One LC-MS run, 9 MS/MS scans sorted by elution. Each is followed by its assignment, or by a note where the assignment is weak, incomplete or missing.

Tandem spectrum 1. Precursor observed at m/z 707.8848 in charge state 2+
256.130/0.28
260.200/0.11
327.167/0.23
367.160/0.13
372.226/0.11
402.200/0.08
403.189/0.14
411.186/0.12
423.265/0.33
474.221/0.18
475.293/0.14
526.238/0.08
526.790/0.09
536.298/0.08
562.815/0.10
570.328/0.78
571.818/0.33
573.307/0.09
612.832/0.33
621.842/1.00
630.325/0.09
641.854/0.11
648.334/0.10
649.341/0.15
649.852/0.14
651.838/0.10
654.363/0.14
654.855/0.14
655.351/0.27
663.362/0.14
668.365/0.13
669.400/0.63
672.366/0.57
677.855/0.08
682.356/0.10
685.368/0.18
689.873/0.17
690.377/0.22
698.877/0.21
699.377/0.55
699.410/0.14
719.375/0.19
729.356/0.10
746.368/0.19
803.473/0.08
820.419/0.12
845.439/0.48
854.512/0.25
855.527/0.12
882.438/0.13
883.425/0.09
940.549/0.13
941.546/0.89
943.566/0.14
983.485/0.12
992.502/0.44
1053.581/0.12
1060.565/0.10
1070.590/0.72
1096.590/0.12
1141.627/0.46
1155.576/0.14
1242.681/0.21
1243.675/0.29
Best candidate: ATTAESK[+57.0215]VFYLK
Certainty: 90%
Chemical formula: C65H103N15O20 | Calculated monoisotopic mass: 1413.7504 Da | Mass error: +3.3 ppm | Backbone bonds with an ion: 10 of 11 | Observed mass: 1413.755 Da
Peaks accounted for: 260.200 [y2]; 423.265 [y3]; 570.328 [y4]; 669.400 [y5]; 854.512 [y6]; 941.546 [y7]; 1070.590 [y8]; 1141.627 [y9]; 1242.681 [y10]; 621.842 [y10²⁺]; 672.366 [y11²⁺]; 474.221 [b5]; 746.368 [b7]; 845.439 [b8]; 992.502 [b9]; 1155.576 [b10]; 1053.581 [y8-NH3]; 526.790 [y8-H2O²⁺]; 612.832 [y10-H2O²⁺]; 663.362 [y11-H2O²⁺]; 256.130 [b3-H2O]; 327.167 [b4-H2O]; 698.877 [precursor-H2O²⁺]; 699.377 [precursor-NH3²⁺]; 372.226 [int(SK[+57.0215]V)]; 402.200 [int(ESK[+57.0215])]; 1243.675 [y10+i]

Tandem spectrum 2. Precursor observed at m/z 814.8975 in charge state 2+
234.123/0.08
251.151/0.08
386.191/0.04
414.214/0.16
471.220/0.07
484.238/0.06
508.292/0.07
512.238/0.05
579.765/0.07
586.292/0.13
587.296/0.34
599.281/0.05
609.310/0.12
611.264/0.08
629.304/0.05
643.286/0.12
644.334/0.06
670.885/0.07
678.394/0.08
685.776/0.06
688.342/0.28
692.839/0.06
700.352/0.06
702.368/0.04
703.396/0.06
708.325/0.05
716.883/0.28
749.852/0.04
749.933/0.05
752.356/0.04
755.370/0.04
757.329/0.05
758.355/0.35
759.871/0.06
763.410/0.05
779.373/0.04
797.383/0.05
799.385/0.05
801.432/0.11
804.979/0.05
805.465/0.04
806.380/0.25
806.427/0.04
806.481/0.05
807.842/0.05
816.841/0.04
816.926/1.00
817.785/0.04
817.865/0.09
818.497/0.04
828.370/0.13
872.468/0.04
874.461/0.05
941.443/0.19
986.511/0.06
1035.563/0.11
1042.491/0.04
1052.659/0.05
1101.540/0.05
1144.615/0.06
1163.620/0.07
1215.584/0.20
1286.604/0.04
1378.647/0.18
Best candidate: no peptide assigned
Observed mass: 1627.780 Da

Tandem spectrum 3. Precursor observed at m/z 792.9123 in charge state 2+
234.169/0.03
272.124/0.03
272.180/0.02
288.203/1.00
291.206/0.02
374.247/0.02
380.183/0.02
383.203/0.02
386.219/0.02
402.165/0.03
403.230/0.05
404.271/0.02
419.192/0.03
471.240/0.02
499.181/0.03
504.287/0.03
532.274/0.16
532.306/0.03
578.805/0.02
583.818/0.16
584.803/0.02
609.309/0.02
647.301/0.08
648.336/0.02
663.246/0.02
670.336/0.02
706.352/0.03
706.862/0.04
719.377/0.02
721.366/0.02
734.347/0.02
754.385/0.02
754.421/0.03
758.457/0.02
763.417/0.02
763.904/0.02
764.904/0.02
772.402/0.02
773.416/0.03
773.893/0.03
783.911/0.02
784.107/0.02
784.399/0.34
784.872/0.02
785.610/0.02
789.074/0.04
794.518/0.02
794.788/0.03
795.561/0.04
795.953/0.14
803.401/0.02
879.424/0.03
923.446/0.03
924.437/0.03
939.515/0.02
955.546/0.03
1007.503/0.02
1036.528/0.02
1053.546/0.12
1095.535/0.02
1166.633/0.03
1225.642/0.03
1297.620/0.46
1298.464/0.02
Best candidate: FGAE[+14.0157]LIHRDEDIR
Certainty: 65%
Other possibilities: something else, 35%
Observed mass: 1583.810 Da
Peaks accounted for: 288.203 [y2]; 403.230 [y3]; 647.301 [y5]; 803.401 [y6]; 1166.633 [y9]; 583.818 [y9²⁺]; 719.377 [y12²⁺]; 419.192 [b4]; 532.274 [b5]; 1053.546 [b9]; 1297.620 [b11]; 1036.528 [b9-NH3]; 783.911 [precursor-H2O²⁺]; 784.399 [precursor-NH3²⁺]; 272.124 [int(GAE[+14.0157])]

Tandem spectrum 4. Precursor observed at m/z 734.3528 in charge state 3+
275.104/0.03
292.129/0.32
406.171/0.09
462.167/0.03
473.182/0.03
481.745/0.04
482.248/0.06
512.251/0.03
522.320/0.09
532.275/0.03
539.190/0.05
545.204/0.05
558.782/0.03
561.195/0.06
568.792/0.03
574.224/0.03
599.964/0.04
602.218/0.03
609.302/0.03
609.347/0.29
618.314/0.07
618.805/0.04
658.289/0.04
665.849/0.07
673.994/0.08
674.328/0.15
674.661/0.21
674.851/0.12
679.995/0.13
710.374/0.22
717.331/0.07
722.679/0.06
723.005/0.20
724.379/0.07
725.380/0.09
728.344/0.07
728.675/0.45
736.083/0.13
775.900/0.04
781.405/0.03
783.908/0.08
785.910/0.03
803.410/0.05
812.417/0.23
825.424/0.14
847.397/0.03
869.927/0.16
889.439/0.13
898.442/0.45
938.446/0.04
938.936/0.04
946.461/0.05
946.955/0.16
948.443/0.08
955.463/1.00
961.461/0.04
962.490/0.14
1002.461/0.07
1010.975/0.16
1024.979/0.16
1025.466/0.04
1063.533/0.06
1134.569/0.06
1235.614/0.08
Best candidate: YQNGN[+0.9840]GFALTATHTDSPHLR
Certainty: 99%
Chemical formula: C95H141N29O32 | Calculated monoisotopic mass: 2200.0297 Da | Mass error: +3.1 ppm | Backbone bonds with an ion: 16 of 19 | Observed mass: 2200.037 Da
Peaks accounted for: 522.320 [y4]; 609.347 [y5]; 724.379 [y6]; 825.424 [y7]; 962.490 [y8]; 481.745 [y8²⁺]; 1063.533 [y9]; 532.275 [y9²⁺]; 1134.569 [y10]; 1235.614 [y11]; 618.314 [y11²⁺]; 674.851 [y12²⁺]; 710.374 [y13²⁺]; 783.908 [y14²⁺]; 812.417 [y15²⁺]; 869.927 [y16²⁺]; 898.442 [y17²⁺]; 955.463 [y18²⁺]; 679.995 [y19³⁺]; 292.129 [b2]; 406.171 [b3]; 558.782 [y10-H2O²⁺]; 609.302 [y11-H2O²⁺]; 665.849 [y12-H2O²⁺]; 803.410 [y15-H2O²⁺]; 889.439 [y17-H2O²⁺]; 946.461 [y18-H2O²⁺]; 946.955 [y18-NH3²⁺]; 1010.975 [y19-NH3²⁺]; 275.104 [b2-NH3]; 561.195 [b5-NH3]; 728.344 [precursor-H2O³⁺]; 728.675 [precursor-NH3³⁺]

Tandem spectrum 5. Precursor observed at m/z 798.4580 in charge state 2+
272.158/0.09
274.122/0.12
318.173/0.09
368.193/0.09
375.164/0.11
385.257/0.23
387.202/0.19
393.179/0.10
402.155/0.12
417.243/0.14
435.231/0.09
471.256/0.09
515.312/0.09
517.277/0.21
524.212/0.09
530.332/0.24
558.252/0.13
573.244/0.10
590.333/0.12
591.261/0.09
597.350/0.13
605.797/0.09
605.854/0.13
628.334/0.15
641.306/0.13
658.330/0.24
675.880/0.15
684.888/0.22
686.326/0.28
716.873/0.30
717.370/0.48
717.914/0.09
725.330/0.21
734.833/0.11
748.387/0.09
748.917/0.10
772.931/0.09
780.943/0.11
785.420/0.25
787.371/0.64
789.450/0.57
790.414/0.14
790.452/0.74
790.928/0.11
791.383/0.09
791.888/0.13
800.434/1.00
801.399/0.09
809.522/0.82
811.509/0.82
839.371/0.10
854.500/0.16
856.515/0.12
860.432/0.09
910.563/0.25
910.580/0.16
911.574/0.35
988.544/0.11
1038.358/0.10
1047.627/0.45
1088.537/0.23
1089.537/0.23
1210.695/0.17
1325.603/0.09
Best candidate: VKN[+0.9840]GGTNIPAILVGNK
Certainty: 30%
Other possibilities: something else, 70%
Observed mass: 1594.901 Da
Peaks accounted for: 318.173 [y3]; 417.243 [y4]; 530.332 [y5]; 811.509 [y8]; 684.888 [y14²⁺]; 748.917 [y15²⁺]; 785.420 [b8]; 590.333 [b12²⁺]; 675.880 [y14-H2O²⁺]; 789.450 [precursor-H2O²⁺]

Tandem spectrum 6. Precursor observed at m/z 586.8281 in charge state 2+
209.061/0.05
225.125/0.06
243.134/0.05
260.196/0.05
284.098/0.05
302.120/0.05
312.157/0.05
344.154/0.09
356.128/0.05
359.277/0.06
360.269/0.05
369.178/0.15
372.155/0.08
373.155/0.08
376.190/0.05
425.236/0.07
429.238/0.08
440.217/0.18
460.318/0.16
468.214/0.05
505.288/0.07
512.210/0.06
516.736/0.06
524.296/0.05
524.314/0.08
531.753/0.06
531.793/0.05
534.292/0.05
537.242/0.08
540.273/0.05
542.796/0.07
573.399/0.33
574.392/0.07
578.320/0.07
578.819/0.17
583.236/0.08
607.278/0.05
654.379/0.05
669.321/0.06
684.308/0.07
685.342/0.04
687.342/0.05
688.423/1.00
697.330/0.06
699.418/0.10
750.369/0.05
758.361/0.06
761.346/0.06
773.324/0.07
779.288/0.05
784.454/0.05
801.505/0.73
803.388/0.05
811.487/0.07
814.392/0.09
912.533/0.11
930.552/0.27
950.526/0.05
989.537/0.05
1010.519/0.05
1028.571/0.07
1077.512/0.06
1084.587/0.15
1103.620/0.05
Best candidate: none found
Observed mass: 1171.642 Da

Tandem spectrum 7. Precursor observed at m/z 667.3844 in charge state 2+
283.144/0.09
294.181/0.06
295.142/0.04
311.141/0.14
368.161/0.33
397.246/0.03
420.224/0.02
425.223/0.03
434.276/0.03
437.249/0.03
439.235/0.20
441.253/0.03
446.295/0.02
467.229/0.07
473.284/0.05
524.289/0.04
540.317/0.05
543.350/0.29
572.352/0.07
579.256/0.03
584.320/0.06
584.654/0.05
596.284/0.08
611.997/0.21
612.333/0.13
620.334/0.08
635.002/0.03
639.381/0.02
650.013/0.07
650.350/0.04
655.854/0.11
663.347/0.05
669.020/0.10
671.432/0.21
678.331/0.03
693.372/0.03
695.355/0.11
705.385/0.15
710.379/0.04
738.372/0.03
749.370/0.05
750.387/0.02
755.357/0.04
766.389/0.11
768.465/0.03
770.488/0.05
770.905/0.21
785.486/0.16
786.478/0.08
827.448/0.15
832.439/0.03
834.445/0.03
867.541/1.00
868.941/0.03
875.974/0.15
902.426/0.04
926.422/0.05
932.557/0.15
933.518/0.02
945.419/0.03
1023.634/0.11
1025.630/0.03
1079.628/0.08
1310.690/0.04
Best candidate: no reliable match
Observed mass: 1332.754 Da

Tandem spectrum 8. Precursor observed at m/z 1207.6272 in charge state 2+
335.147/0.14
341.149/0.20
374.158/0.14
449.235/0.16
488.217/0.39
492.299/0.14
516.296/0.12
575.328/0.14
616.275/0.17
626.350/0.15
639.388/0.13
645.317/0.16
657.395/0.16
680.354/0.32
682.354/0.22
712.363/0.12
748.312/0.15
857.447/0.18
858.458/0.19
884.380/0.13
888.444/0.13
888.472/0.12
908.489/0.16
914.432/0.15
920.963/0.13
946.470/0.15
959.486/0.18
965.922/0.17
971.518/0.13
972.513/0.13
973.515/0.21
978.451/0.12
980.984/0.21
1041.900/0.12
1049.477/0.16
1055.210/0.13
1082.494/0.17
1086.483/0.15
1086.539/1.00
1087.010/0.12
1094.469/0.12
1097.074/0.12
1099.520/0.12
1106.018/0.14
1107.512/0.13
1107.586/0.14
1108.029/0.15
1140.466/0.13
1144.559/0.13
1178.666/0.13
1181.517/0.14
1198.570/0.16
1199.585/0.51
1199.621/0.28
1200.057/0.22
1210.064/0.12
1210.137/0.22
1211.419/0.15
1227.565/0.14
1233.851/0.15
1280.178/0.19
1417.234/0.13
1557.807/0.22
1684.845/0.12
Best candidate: LKPNEFQGGSFTISNLGMFGIR with an M+1 precursor
Certainty: 75%
Other possibilities: something else, 25%
Observed mass: 2413.240 Da (M+1 peak)
Peaks accounted for: 492.299 [y4]; 680.354 [y6]; 1107.586 [y10]; 1684.845 [y16]; 980.984 [y18²⁺]; 1086.539 [y20²⁺]; 857.447 [b7]; 712.363 [b6-NH3]; 645.317 [b12-NH3²⁺]; 858.458 [b16-H2O²⁺]; 616.275 [int(PNEFQ)]

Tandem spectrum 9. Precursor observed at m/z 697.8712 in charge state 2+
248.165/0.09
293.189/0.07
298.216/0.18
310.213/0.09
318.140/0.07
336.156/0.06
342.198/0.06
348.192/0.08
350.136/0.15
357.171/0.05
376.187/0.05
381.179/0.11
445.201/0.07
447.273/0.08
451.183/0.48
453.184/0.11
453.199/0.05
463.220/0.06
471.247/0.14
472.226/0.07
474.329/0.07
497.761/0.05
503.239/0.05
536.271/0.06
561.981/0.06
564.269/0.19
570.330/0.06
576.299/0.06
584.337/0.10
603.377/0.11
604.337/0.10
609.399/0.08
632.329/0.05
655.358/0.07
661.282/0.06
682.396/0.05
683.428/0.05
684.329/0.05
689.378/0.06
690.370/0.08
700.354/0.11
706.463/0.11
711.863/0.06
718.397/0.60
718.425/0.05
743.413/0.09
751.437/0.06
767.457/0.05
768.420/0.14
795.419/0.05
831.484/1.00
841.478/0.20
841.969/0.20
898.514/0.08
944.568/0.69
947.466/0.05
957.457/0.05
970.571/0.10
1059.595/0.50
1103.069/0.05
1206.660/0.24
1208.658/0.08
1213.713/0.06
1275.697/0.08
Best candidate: unknown
Observed mass: 1393.728 Da

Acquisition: Sample: Adineta vaga. Protease used: trypsin. Mass spectrometer: timsTOF Pro.